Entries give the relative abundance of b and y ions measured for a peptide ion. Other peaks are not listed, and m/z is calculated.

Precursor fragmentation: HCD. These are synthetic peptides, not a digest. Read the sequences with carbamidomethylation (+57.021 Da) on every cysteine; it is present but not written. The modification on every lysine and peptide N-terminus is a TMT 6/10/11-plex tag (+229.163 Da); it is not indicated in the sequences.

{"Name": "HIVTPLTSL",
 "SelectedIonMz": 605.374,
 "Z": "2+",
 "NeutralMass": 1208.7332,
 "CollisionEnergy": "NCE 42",
 "data": [[110.071,40,"Imm-H"],[132.102,120,"y1"],[219.134,230,"y2"],[320.182,30,"y3"],[340.718,100,"b4^2"],[367.229,999,"b1"],[389.245,130,"b5^2"],[480.313,689,"b2"],[530.318,20,"y5"],[579.382,500,"b3"],[680.429,410,"b4"],[777.482,20,"b5"],[890.566,40,"b6"]]}

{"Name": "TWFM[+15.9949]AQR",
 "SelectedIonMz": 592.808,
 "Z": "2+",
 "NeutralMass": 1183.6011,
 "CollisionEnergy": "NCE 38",
 "data": [[175.119,999,"y1"],[303.178,90,"y2"],[331.218,509,"b1"],[374.215,240,"y3"],[517.297,300,"b2"],[521.250,10,"y4"],[664.366,320,"b3"],[668.318,20,"y5"],[811.401,60,"b4"],[854.398,20,"y6"],[882.438,30,"b5"],[1010.497,10,"b6"]]}

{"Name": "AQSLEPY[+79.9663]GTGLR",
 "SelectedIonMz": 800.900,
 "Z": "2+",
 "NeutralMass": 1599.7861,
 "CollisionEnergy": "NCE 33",
 "data": [[175.119,350,"y1"],[288.203,60,"y2"],[301.207,420,"b1"],[345.224,100,"y3"],[429.266,310,"b2"],[446.272,40,"y4"],[503.294,60,"y5"],[516.298,210,"b3"],[629.382,300,"b4"],[758.425,999,"b5"],[843.376,789,"y7"],[972.419,60,"y8"],[1085.503,90,"y9"],[1098.507,50,"b7"],[1172.535,170,"y10"],[1313.598,40,"b10"],[1426.682,140,"b11"]]}

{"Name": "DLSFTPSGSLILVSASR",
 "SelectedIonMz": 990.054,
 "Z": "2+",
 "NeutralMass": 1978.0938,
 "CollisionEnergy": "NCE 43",
 "data": [[175.119,220,"y1"],[262.151,50,"y2"],[333.188,70,"y3"],[345.197,999,"b1"],[420.220,120,"y4"],[458.281,350,"b2"],[519.289,80,"y5"],[545.313,519,"b3"],[632.373,80,"y6"],[692.382,250,"b4"],[745.457,40,"y7"],[793.429,380,"b5"],[858.541,30,"y8"],[945.573,20,"y9"],[1002.594,40,"y10"],[1034.536,30,"b8"],[1089.626,40,"y11"],[1121.568,90,"b9"],[1186.679,270,"y12"],[1234.652,60,"b10"],[1287.727,60,"y13"],[1347.736,20,"b11"],[1434.795,40,"y14"],[1521.827,40,"y15"],[1634.911,40,"y16"]]}

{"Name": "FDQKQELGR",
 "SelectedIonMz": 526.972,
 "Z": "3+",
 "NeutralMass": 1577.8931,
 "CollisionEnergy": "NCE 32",
 "data": [[175.119,200,"y1"],[345.224,200,"y3"],[492.266,599,"b2"],[544.325,999,"y7^2"],[617.845,599,"b6^2"],[674.387,200,"b7^2"],[702.898,400,"b8^2"]]}

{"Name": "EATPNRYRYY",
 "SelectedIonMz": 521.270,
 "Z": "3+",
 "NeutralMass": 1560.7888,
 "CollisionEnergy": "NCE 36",
 "data": [[182.081,190,"y1"],[345.145,80,"y2"],[359.213,250,"b1"],[410.709,30,"y5^2"],[430.250,619,"b2"],[449.751,130,"b6^2"],[501.246,160,"y3"],[516.257,100,"y7^2"],[531.298,999,"b3"],[602.299,200,"y9^2"],[664.309,270,"y4"],[742.393,60,"b5"],[1031.506,30,"y7"]]}

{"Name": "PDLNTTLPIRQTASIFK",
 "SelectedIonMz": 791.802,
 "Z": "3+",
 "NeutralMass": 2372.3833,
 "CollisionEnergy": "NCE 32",
 "data": [[376.276,321,"y1"],[442.250,999,"b2"],[523.344,287,"y2"],[555.334,149,"b3"],[590.356,34,"y8^2"],[636.428,92,"y3"],[669.377,92,"b4"],[675.901,241,"b10^2"],[695.424,195,"y10^2"],[723.460,207,"y4"],[739.930,57,"b11^2"],[751.966,57,"y11^2"],[790.454,80,"b12^2"],[794.497,149,"y5"],[802.490,126,"y12^2"],[825.972,57,"b13^2"],[853.014,115,"y13^2"],[869.488,69,"b14^2"],[871.472,172,"b6"],[895.545,115,"y6"],[910.036,149,"y14^2"],[926.031,80,"b15^2"],[966.578,827,"y15^2"],[984.556,310,"b7"],[999.565,92,"b16^2"],[1023.604,103,"y7"],[1024.091,57,"y16^2"]]}